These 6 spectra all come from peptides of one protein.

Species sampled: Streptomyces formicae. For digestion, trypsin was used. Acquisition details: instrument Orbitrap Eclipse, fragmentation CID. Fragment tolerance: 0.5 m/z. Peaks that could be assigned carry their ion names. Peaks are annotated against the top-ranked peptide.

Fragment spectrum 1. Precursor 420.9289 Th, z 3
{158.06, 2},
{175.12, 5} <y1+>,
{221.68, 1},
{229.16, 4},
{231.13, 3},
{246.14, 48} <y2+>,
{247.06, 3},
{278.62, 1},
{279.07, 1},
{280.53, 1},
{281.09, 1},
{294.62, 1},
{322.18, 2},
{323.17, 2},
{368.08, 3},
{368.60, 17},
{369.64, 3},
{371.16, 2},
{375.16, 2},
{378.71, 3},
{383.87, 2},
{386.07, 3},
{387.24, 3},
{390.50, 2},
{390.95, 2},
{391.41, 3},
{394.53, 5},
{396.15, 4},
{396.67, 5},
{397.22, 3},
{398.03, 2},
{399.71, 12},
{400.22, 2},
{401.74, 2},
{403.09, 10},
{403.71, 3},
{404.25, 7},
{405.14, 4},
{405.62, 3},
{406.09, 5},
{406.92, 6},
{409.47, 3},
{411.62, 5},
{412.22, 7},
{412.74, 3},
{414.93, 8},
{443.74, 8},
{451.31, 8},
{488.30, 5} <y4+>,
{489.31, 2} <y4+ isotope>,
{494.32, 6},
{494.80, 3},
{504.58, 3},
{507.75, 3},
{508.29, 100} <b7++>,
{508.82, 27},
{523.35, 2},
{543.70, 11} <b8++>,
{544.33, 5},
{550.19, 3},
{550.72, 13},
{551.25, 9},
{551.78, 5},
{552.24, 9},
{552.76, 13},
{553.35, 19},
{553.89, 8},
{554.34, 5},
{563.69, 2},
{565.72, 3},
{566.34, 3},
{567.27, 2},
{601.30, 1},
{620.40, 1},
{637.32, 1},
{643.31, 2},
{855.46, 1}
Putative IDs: {"[TMTpro]-RGAAIIEAR": "firm"}

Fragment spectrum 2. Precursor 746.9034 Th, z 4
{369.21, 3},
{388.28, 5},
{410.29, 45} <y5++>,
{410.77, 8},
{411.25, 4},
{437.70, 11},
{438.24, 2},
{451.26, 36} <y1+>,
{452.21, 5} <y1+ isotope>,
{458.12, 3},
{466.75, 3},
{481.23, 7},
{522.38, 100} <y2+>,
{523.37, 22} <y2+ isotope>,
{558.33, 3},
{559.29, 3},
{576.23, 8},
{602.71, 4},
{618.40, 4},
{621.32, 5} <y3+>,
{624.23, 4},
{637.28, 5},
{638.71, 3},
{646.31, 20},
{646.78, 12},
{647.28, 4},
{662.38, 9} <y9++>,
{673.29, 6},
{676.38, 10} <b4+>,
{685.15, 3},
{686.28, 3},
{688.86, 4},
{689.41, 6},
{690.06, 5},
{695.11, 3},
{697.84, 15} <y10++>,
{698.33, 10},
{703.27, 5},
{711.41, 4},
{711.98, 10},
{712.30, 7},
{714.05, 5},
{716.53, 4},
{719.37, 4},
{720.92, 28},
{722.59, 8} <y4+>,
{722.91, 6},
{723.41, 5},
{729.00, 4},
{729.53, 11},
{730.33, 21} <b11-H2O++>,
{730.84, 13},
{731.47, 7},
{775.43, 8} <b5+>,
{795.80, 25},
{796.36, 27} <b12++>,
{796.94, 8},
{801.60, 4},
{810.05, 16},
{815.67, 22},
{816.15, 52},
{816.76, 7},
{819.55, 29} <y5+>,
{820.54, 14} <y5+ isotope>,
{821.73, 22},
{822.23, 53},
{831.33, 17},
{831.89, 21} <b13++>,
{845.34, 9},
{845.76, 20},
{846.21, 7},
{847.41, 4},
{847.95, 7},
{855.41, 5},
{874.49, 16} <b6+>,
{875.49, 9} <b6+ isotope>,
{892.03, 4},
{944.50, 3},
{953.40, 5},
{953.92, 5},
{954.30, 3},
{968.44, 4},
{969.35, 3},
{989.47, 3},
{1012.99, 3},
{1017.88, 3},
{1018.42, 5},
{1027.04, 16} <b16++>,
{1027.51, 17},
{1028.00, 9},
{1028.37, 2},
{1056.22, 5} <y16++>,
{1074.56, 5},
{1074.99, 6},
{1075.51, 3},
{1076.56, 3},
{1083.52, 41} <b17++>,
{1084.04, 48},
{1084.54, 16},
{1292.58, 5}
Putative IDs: {"[TMTpro]-NAADVVSDQSWLADEFIPTVAK[TMTpro]": "firm"}

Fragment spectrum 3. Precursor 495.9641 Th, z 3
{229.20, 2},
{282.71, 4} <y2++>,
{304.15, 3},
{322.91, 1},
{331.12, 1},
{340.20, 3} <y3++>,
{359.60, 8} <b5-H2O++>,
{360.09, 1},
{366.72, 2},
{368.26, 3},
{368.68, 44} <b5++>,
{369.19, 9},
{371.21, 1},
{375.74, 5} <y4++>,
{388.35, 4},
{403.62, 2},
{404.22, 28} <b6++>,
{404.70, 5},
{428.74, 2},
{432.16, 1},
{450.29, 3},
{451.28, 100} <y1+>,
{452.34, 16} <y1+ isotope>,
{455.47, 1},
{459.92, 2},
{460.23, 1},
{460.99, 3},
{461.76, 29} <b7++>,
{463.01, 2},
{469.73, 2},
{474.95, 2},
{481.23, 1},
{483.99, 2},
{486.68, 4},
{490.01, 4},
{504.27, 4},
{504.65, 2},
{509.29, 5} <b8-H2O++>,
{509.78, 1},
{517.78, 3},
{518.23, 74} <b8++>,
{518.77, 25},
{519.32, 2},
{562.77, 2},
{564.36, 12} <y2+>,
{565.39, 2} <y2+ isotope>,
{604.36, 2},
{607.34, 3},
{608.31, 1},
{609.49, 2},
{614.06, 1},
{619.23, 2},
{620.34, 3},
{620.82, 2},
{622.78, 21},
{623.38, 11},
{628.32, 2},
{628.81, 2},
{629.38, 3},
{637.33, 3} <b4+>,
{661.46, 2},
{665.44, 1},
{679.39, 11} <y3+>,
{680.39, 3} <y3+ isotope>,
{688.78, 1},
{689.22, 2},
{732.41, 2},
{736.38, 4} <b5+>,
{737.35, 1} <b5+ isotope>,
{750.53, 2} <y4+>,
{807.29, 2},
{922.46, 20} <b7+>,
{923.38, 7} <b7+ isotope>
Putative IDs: {"[TMTpro]-TGSSVADIK[TMTpro]": "firm"}

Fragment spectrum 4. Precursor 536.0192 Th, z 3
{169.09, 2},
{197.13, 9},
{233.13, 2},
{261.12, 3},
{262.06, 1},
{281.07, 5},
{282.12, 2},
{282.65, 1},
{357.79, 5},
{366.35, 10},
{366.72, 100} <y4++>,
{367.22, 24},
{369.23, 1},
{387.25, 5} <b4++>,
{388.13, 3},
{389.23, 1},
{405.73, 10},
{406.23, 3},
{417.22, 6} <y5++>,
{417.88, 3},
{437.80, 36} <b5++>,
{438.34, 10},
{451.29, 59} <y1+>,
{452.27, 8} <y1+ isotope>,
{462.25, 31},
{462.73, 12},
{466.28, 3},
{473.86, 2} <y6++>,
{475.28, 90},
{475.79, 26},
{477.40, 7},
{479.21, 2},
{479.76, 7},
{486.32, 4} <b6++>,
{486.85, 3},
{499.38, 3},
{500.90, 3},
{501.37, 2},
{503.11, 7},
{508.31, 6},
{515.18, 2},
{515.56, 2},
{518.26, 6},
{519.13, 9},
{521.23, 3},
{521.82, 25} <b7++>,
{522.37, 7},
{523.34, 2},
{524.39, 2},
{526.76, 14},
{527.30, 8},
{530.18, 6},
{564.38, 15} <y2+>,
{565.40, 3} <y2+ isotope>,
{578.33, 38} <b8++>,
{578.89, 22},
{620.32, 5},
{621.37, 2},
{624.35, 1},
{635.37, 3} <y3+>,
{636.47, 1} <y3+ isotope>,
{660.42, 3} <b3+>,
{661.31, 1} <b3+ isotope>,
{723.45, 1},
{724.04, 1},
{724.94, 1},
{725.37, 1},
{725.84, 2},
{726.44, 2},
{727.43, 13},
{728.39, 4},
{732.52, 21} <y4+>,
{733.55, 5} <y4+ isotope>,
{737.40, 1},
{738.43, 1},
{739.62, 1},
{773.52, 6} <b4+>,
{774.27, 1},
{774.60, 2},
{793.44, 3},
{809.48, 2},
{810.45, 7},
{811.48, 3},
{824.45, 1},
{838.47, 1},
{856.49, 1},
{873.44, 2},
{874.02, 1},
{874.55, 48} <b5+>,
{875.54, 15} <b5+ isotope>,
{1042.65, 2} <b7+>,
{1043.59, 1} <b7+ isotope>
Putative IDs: {"[TMTpro]-LLEITPALK[TMTpro]": "firm"}

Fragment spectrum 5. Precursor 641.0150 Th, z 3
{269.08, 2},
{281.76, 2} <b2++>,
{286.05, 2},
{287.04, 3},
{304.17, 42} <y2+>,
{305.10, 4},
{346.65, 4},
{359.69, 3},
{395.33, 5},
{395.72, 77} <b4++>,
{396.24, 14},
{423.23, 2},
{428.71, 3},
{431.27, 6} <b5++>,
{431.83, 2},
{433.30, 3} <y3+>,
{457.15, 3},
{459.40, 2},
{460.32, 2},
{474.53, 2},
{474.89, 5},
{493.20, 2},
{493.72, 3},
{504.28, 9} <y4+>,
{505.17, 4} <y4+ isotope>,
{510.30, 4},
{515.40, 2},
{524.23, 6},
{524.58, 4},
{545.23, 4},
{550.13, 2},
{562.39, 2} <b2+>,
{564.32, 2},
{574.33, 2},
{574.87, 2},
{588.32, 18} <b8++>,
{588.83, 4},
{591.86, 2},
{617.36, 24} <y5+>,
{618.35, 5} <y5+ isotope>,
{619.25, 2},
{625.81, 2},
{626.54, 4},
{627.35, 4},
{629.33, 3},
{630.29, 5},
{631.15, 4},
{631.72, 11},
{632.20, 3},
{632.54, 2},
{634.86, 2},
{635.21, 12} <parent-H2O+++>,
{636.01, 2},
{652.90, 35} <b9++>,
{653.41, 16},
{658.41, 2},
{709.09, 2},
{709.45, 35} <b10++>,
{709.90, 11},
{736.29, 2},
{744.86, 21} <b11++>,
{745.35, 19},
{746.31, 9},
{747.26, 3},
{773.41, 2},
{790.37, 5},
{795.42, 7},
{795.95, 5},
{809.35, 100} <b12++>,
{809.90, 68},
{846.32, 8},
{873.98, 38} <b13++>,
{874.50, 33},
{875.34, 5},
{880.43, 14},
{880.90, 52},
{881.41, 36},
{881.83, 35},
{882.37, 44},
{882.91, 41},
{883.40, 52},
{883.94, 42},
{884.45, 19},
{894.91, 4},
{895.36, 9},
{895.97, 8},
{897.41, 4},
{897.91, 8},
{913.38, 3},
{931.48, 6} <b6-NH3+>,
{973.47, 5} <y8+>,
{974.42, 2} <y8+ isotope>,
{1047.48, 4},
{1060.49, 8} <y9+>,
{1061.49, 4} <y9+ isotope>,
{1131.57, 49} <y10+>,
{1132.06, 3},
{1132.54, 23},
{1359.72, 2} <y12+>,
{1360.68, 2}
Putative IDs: {"[TMTpro]-TRIDASVQELAEER": "firm"}

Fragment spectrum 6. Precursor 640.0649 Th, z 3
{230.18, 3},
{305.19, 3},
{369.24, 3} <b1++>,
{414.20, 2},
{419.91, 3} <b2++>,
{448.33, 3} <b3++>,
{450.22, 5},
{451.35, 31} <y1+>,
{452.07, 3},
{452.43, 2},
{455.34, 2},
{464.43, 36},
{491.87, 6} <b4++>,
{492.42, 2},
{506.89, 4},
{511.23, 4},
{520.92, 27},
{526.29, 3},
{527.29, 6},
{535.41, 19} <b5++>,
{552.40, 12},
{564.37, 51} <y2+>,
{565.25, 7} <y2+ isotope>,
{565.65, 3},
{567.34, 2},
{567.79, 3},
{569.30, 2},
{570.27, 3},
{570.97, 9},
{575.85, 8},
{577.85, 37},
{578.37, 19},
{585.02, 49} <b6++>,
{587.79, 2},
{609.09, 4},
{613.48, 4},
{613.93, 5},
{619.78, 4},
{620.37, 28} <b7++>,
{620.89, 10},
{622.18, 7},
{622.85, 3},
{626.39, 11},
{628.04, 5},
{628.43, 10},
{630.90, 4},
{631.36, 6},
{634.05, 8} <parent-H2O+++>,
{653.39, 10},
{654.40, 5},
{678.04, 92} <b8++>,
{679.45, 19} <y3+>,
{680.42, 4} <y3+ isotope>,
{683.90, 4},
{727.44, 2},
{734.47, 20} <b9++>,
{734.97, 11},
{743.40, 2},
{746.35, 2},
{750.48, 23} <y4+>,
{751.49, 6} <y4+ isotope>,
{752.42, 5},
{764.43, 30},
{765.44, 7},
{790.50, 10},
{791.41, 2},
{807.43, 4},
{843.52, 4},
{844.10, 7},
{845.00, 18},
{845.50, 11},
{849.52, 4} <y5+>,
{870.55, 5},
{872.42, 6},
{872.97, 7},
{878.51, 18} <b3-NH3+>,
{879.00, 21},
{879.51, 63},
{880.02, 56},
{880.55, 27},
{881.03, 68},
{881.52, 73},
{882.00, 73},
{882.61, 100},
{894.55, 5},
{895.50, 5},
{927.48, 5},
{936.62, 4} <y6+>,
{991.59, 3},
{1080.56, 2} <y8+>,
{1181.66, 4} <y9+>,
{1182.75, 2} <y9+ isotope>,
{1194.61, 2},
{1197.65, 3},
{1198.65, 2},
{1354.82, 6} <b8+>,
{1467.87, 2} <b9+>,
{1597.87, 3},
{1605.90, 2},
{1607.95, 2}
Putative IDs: {"[TMTpro]-K[TMTpro]TGSSVADIK[TMTpro]": "firm"}

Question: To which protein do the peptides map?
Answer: Malate dehydrogenase (mdh, A0A291QDZ5).

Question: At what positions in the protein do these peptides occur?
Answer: LLEITPALK (41-49), KTGSSVADIK (171-180), TGSSVADIK (172-180), NAADVVSDQSWLADEFIPTVAK (205-226), RGAAIIEAR (227-235), TRIDASVQELAEER (307-320).

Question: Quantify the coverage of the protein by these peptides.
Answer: The covered part amounts to 64 of 329 residues (19%).